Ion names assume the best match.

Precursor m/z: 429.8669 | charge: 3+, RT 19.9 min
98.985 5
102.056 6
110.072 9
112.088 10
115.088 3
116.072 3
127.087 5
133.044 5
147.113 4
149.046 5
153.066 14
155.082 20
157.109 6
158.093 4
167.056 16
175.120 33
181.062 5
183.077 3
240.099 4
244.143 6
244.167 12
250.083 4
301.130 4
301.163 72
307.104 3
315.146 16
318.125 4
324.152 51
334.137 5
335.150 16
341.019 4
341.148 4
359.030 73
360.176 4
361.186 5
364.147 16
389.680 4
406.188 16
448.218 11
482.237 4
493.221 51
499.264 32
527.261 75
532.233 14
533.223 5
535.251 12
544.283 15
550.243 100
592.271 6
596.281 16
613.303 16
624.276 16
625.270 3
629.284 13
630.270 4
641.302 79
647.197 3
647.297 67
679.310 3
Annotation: 175.120 y1 | 335.150 y2 | 406.188 y3 | 493.221 y4 | 550.243 y5 | 647.297 y6 | 324.152 y6^2 | 244.143 b2 | 301.163 b3 | 527.261 b5 | 641.302 b6 | 157.109 y1-H2O | 158.093 y1-NH3 | 318.125 y2-NH3 | 532.233 y5-H2O | 629.284 y6-H2O | 630.270 y6-NH3 | 315.146 y6-H2O^2 | 624.276 b6-NH3 | 389.680 b8-NH3^2 | 499.264 a5 | 127.087 internal GP-CO | 155.082 internal GP | 341.148 internal PEN | 102.056 immonium E | 112.088 immonium R-NH3 | 133.044 immonium C(cam)
Assignment: RSGPENPGSAC[Carbamidomethyl]R
How sure: 99%
Matched intensity: 71% | Bond coverage: 9 of 11 | Protein: Coagulation factor V (F5, O88783) | Taxon: Mus musculus | Order not fixed by the main ion series: R1-S2, P4-E5

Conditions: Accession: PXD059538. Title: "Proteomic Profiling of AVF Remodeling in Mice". The biological material was derived from Mus musculus. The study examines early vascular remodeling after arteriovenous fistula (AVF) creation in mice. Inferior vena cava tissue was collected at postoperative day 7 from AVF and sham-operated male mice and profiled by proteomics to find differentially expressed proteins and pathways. Experimental condition: material: inferior vena cava tissue; time: postoperative day 7. Peptides were produced with trypsin as the protease. The mass spectrometer used for acquisition was Q Exactive HF.